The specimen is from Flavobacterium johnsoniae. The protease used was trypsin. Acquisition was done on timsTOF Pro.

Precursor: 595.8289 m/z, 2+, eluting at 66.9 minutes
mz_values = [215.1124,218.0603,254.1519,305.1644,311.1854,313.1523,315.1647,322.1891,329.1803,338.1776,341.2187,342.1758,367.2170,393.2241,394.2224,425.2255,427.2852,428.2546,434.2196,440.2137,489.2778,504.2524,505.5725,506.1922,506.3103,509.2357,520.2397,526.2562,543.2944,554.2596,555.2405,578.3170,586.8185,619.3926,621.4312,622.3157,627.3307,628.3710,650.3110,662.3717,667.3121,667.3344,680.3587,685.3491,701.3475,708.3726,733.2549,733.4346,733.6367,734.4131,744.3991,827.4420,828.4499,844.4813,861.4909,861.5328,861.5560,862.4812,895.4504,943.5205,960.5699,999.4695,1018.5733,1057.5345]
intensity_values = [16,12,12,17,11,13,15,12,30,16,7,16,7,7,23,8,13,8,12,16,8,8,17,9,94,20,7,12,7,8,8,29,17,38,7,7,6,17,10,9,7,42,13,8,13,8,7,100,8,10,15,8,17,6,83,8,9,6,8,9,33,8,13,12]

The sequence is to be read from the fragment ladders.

Neutral precursor mass: 1189.643 Da, from m/z 595.8289 at charge 2+.

y series, C-terminal residue first, counted from water plus a proton (19.018):
y2 322.1891: +303.1713 = possibly F + R (order not shown)
y3 393.2241: +71.0350 = A
y4 506.3103: +113.0862 = L/I
y5 619.3926: +113.0823 = L/I
y6 733.4346: +114.0420 = N
y7 861.4909: +128.0563 = Q
y8 960.5699: +99.0790 = V
What is left from the last y ion to MH+: 230.08 = possibly E + T (order not shown)

From these steps alone: [gap 230.08]VQNLLA[gap 303.1713]. Any L could be I.

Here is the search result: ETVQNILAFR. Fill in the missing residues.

230.08 Da is ET, whose residues add up to 230.090.
303.1713 Da is FR, whose residues add up to 303.170.
Calculated mass 1189.646 Da; observed 1189.643 Da.

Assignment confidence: 99%
Assignments: 305.1644 [y2-NH3], 322.1891 [y2], 329.1803 [internal-TVQ], 341.2187 [internal-NIL], 342.1758 [internal-VQN], 367.2170 [y6²⁺], 393.2241 [y3], 440.2137 [b4-H2O], 489.2778 [y4-NH3], 506.3103 [y4], 554.2596 [b5-H2O], 555.2405 [b5-NH3], 586.8185 [precursor-H2O²⁺], 619.3926 [y5], 667.3344 [b6-H2O], 685.3491 [b6], 733.4346 [y6], 844.4813 [y7-NH3], 861.4909 [y7], 943.5205 [y8-NH3], 960.5699 [y8]